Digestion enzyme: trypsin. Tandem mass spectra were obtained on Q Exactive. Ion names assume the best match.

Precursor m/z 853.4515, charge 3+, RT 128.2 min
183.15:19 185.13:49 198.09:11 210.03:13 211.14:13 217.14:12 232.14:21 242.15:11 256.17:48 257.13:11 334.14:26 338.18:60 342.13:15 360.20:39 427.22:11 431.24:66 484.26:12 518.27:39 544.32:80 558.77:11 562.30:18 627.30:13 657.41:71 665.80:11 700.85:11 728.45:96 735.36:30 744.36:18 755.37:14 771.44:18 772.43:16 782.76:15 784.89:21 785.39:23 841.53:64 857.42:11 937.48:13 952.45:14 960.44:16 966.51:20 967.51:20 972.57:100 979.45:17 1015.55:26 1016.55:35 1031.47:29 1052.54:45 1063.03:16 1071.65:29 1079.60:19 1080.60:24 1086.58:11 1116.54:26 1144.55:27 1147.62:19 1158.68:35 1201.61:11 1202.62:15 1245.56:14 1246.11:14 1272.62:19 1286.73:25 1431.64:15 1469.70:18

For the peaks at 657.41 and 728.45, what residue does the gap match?
Taking the difference yields 71.04, in agreement with alanine (A), residue mass 71.04.

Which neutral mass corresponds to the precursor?
2557.333 Da, i.e. (m/z − 1.00728) × 3.

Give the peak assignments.
y2 +GR 232.14; y3 +Q 360.20; y4 +A 431.24; y5 +I 544.32; y6 +L 657.41; y7 +A 728.45; y8 +L 841.53; y9 +M 972.57; y10 +V 1071.65; y11 +S 1158.68; y12 +Q 1286.73; b2 +AL 185.13; b3 +A 256.17; b5 +FD 518.27; b7 +PE 744.36; b9 +DT 960.44; b10 +A 1031.47; b11 +L 1144.55; b12 +Q 1272.62; b14-H2O 1469.70; int(LQ) 242.15; int(QQ) 257.13; int(AFD) 334.14; int(DPE) 342.13; int(PEDTAL) 627.30

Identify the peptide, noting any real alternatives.
ALAFDPEDTALQQSVMLALIAQGR (confidence 0.99)